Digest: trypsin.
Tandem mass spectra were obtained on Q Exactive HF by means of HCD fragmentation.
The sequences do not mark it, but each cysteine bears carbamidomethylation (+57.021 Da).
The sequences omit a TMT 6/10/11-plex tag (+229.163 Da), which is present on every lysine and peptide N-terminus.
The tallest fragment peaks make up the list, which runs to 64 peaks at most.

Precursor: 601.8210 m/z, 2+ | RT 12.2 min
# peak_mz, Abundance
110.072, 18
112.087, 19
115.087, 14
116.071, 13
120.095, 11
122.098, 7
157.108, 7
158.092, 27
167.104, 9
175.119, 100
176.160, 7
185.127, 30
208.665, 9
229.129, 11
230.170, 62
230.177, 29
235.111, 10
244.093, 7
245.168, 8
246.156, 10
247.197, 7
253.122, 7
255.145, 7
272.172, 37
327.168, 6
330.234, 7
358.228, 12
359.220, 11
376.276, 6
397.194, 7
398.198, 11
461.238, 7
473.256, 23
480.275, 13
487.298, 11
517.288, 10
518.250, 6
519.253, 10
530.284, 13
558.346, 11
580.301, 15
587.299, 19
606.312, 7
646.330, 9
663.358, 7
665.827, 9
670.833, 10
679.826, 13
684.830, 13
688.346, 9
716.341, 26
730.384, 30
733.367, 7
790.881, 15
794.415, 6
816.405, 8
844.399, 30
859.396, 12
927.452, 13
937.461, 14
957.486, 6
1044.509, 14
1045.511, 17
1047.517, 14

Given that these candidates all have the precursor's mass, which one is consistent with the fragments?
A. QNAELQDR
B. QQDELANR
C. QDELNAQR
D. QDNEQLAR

Option: D; peptide: QDNEQLAR.

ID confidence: almost certain
Explained peaks: R-NH3 immonium at 112.087, y1-H2O at 157.108, y1-NH3 at 158.092, y1 at 175.119, y2-NH3 at 229.129, intact tag at 230.170, y2 at 246.156, a1 at 330.234, b1 at 358.228, b2 at 473.256, y4 at 487.298, b3 at 587.299, a4 at 688.346, b4 at 716.341, y6 at 730.384, a5 at 816.405, b5 at 844.399, b6 at 957.486